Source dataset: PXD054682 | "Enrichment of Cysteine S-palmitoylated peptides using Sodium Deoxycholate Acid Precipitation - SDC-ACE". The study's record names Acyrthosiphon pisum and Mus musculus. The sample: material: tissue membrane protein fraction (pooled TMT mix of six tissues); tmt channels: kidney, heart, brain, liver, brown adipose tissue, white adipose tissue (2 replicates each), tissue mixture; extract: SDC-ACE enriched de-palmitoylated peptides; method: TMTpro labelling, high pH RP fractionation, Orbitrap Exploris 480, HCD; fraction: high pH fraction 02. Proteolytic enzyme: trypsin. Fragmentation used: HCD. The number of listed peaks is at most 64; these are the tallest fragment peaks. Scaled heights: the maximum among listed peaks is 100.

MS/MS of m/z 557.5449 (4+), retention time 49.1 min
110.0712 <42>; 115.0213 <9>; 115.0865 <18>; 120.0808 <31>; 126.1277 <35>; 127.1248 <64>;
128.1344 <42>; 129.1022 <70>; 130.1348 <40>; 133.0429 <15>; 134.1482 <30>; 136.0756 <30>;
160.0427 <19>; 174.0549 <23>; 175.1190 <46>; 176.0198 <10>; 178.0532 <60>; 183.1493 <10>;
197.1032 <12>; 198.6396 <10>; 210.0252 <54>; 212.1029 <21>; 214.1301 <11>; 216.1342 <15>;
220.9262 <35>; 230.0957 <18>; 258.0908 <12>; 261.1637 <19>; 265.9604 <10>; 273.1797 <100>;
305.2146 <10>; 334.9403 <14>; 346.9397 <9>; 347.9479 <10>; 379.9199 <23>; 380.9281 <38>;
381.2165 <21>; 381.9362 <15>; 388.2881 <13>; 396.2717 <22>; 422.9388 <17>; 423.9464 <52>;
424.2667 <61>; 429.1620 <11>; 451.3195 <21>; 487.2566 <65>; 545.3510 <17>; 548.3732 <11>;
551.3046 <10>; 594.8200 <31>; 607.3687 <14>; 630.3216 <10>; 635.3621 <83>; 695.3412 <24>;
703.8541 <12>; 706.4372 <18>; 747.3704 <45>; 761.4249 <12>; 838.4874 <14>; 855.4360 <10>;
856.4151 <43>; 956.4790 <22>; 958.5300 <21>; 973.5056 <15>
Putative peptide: GRPIPNVSW(+31.99)SKPDTDLRTR
Estimated confidence: highly likely, 90%
Alternatives: nothing close
PTMs: dioxidation on W9; Elemental formula: C95H155N31O31; Monoisotopic mass: 2226.1505 Da; Matched intensity: 38%; Backbone bonds with an ion: 12 of 18; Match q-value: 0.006; Protein: Titin (Ttn, A2ASS6); Neutral mass: 2226.150 Da
Fragment ions: 175.1190 y1 +R, 545.3510 y4 +LRT, 273.1797 y4 2+, 761.4249 y6 +TD, 381.2165 y6 2+, 973.5056 y8 +PD, 487.2566 y8 2+, 551.3046 y9 2+ +K, 594.8200 y10 2+ +S, 703.8541 y11 2+ +W(+31.99), 747.3704 y12 2+ +S, 214.1301 b2 +GR, 424.2667 b4 +PI, 261.1637 b5 2+ +P, 635.3621 b6 +N, 956.4790 y8-NH3, 695.3412 y11-NH3 2+, 197.1032 b2-NH3, 396.2717 a4, 607.3687 a6, 429.1620 internal PDTD